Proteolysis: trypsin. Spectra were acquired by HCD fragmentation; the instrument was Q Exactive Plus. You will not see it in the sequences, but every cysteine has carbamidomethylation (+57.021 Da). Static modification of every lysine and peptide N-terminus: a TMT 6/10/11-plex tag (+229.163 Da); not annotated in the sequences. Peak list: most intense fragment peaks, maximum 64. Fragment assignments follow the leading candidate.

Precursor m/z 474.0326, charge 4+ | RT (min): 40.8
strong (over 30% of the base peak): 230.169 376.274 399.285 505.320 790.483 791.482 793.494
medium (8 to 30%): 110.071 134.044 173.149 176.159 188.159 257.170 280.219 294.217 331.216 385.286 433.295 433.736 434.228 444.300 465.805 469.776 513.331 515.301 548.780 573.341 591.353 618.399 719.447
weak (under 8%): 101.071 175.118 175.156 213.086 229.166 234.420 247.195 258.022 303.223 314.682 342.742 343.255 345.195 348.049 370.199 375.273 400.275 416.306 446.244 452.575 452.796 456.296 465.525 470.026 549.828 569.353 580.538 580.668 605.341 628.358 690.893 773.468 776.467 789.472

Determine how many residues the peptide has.
Its length is 10 residues.

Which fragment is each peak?
mz,ion
376.274,y1
513.331,y2
257.170,y2^2+
628.358,y3
314.682,y3^2+
548.780,y7^2+
294.217,b1^2+
342.742,b2^2+
399.285,b3^2+
505.320,b5^2+
569.353,b6^2+
690.893,b8^2+
370.199,y4-17^2+
433.736,y5-18^2+
434.228,y5-17^2+
469.776,precursor-17^4+
101.071,imm(Q)
110.071,imm(H)
230.169,intact tag
470.026,precursor-17^4+ 13C

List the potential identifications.
KPLPDQQDHK
Match probability: 99%
Not ruled out: none in contention

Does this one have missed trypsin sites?
No, none.

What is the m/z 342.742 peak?
m/z 342.742: b2^2+, the first 2 residues (KP), charge 2+.

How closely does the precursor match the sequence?
With a calculated m/z of 474.0345, the error comes to -4.0 ppm.